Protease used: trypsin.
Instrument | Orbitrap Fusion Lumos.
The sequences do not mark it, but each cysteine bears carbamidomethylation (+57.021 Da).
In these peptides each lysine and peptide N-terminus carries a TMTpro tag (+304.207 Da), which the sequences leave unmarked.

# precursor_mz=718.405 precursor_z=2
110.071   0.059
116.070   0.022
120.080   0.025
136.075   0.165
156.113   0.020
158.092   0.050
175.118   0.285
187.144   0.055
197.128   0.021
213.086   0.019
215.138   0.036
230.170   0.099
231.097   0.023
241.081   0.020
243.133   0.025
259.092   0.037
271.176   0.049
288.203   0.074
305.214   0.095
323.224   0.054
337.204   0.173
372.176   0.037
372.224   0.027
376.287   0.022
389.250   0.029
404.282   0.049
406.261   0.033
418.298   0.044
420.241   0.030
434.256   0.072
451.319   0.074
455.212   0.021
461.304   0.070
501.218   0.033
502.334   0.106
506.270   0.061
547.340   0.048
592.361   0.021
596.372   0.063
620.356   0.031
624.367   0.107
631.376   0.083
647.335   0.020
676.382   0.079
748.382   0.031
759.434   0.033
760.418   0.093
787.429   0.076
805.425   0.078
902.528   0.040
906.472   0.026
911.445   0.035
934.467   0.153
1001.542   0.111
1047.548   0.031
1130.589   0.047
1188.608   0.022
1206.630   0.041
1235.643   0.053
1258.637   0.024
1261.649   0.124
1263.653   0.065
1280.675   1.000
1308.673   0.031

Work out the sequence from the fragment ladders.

Precursor m/z 718.405, charge 2+, neutral mass 1434.795 Da.

The y ions, taken from the C-terminus, build up from water plus a proton (19.018):
y1 175.118: +156.100 = R
y2 288.203: +113.085 = L/I
y3 389.250: +101.047 = T
y4 502.334: +113.084 = L/I
y5 631.376: +129.042 = E
y6 760.418: +129.042 = E
How far from the last y ion to MH+? 675.38 = residues left unassigned

b ladder as read from the N-terminus, with a proton (1.007) as the base:
b1 434.256: +433.249 = E with the terminal +304.21
b2 547.340: +113.084 = L/I
b3 676.382: +129.042 = E
b4 805.425: +129.043 = E
b5 934.467: +129.042 = E
b6 1047.548: +113.081 = L/I
From the last b ion to the whole peptide (MH+ - H2O): 370.24 = residues left unassigned

The peptide matched here is ELEEEITLR; its mass is calculated as 1434.789 Da. The steps do not tell L from I, so the letters chosen there are not shown by the ladders.

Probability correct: 99%
Fragment ions:
158.092 y1-NH3
175.118 y1
271.176 y2-NH3
288.203 y2
305.214 tag ion
372.176 internal LEE
372.224 y3-NH3
389.250 y3
406.261 a1
434.256 b1
501.218 internal LEEE
502.334 y4
547.340 b2
631.376 y5
676.382 b3
760.418 y6
805.425 b4
906.472 a5
934.467 b5
1047.548 b6
1130.589 b7-H2O
Probably co-isolated: VGYYVNNEYTETELR, 3+, precursor 718.69. Ions: b2 461.304, b3 624.367, y5 647.335, y6 748.382, b4 787.429, y7 911.445